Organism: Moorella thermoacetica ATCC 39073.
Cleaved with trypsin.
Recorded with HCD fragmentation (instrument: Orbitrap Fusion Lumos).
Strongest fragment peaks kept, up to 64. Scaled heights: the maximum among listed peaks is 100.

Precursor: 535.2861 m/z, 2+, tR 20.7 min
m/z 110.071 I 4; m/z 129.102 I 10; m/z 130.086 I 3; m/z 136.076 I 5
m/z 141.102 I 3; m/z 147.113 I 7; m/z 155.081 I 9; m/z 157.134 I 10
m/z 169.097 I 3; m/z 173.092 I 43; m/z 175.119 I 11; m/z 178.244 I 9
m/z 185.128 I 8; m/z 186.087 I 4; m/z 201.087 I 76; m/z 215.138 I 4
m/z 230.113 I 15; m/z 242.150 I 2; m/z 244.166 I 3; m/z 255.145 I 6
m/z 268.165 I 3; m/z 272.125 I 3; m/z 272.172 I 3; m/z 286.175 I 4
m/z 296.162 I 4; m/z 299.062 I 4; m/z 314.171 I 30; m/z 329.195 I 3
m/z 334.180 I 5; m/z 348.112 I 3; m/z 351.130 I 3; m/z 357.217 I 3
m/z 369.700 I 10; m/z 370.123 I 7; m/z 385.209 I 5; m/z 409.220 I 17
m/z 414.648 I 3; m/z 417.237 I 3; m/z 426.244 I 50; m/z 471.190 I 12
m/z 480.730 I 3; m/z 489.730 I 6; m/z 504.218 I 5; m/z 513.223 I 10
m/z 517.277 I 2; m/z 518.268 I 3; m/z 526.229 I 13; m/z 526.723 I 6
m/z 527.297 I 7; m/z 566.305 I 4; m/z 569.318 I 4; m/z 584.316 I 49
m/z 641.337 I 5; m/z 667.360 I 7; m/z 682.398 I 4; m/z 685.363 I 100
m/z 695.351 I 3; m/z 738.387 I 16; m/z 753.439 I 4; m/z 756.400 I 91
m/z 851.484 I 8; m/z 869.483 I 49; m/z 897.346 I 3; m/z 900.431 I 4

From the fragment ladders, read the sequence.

Precursor: m/z 535.2861; charge: 2+; neutral mass: 1068.558 Da.

With water plus a proton (19.018) as the starting point, the y ladder from the C-terminus reads:
y1 175.119: +156.101 = R
y2 272.172: +97.053 = P
y3 329.195: +57.023 = G
y4 426.244: +97.049 = P
y5 527.297: +101.053 = T
y6 584.316: +57.019 = G
y7 685.363: +101.047 = T
y8 756.400: +71.037 = A
y9 869.483: +113.083 = L/I
How far from the last y ion to MH+? 200.08 = a gap that could be A + E

We read the b series from the N-terminus, starting from a proton (1.007):
b2 201.087: +200.080 = a gap that could be A + E
b3 314.171: +113.084 = L/I
b4 385.209: +71.038 = A

Combined: [gap 200.080]LATGTPGPR. These steps give only the mass of each gap. L = Leu or Ile.

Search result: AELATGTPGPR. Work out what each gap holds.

The gap of 200.080 is AE, calculated 200.080.
Total: 1068.556 Da calculated, 1068.558 Da from the precursor.

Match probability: 99%
Interpreted peaks: 175.119 is y1 | 272.172 is y2 | 329.195 is y3 | 426.244 is y4 | 527.297 is y5 | 584.316 is y6 | 685.363 is y7 | 756.400 is y8 | 869.483 is y9 | 201.087 is b2 | 314.171 is b3 | 385.209 is b4 | 255.145 is y2-NH3 | 409.220 is y4-NH3 | 566.305 is y6-H2O | 334.180 is y7-H2O^2+ | 738.387 is y8-H2O | 369.700 is y8-H2O^2+ | 296.162 is b3-H2O | 173.092 is a2 | 286.175 is a3 | 357.217 is a4 | 155.081 is int PG | 157.134 is int LA-CO | 185.128 is int LA | 230.113 is int ATG